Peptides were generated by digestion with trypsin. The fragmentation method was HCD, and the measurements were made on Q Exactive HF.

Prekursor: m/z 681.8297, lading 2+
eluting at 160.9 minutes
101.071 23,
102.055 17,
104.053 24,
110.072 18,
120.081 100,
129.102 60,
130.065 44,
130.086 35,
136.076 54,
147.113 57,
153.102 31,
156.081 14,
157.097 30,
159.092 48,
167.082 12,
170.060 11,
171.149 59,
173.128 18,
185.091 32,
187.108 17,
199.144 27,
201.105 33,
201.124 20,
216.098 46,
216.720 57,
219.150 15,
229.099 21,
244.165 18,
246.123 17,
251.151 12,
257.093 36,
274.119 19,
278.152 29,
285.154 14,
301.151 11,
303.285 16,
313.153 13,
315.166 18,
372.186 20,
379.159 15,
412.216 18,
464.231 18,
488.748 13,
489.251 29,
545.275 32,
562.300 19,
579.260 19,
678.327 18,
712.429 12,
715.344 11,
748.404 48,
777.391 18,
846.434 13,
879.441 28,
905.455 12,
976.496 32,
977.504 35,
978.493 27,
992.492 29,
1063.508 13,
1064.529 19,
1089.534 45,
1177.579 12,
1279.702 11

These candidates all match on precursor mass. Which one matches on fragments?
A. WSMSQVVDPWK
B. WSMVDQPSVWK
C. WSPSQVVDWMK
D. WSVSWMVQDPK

C, peptide WSPSQVVDWMK.

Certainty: 0.99
Matched peaks: imm Q 101.071, imm M 104.053, y1-H2O 129.102, y1-NH3 130.086, y1 147.113, imm W 159.092, a2 246.123, b2 274.119, y2 278.152, int(PSQ) 313.153, int(SQV) 315.166, int(PSQV) 412.216, y3 464.231, y9^2 545.275, y4 579.260, y5 678.327, y6 777.391, y7 905.455, y8 992.492, y9 1089.534
Likely also present: VVSQYSSLLSPMSVNAVMK (3+, m/z 680.69): b2 199.144, y5 562.300, y7 748.404, y8 879.441, y9 976.496